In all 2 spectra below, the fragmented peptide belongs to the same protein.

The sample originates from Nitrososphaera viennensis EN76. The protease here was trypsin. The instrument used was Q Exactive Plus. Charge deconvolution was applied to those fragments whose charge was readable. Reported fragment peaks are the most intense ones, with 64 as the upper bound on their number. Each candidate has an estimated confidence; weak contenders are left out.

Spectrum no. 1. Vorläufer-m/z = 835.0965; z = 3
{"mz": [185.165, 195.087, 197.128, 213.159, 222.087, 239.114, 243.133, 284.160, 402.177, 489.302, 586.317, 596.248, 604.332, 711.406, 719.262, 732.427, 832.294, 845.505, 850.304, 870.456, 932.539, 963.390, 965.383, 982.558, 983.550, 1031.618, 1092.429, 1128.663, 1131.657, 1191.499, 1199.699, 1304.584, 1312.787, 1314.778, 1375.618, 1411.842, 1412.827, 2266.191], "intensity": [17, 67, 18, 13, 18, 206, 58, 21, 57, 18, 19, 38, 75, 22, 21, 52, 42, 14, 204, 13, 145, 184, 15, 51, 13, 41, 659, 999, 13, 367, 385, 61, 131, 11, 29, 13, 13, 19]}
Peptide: THYDDSMLEVIAPVSIKDATGIK
Certainty: 0.99
Close rivals: n/a
Assignments:
y11 1128.663
b9 1092.429
y12 1199.699
b10 1191.499
b2 239.114
b7 850.304
b8 963.390
y9 932.539
y13 1312.787
y6 604.332
b11 1304.584
LE internal 243.133
b3 402.177
y7 732.427
b7-H2O 832.294
y10 1031.618
b10++ 596.248
b12 1375.618
b6 719.262
PVS internal 284.160
y6-H2O 586.317
PV internal 197.128
y5 489.302
VI-CO internal 185.165
y8 845.505
VI internal 213.159
y14 1411.842

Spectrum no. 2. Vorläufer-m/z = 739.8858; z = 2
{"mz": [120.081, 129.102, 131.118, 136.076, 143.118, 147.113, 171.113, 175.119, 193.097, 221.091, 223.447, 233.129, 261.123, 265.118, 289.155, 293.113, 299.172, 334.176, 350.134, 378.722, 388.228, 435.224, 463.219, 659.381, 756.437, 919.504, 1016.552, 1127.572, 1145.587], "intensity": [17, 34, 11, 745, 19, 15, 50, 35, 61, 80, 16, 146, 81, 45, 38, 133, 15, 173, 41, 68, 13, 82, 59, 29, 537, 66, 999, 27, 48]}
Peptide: LGYEPYPGTLNVR
Certainty: 0.99
Close rivals: n/a
Assignments:
y9 1016.552
immonium Y 136.076
y7 756.437
b3 334.176
PY-CO internal 233.129
YE internal 293.113
a4 435.224
PY internal 261.123
GY internal 221.091
y7++ 378.722
y8 919.504
GY-CO internal 193.097
b4 463.219
b2 171.113
y10 1145.587
YE-CO internal 265.118
GYE internal 350.134
y1 175.119
y6 659.381
a2 143.118
y3 388.228

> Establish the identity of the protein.
Riboflavin kinase (ribK, A0A060HLP7).

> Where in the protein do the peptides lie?
LGYEPYPGTLNVR (125-137), THYDDSMLEVIAPVSIKDATGIK (194-216).

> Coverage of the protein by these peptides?
Coverage = 36/237 residues = 15%.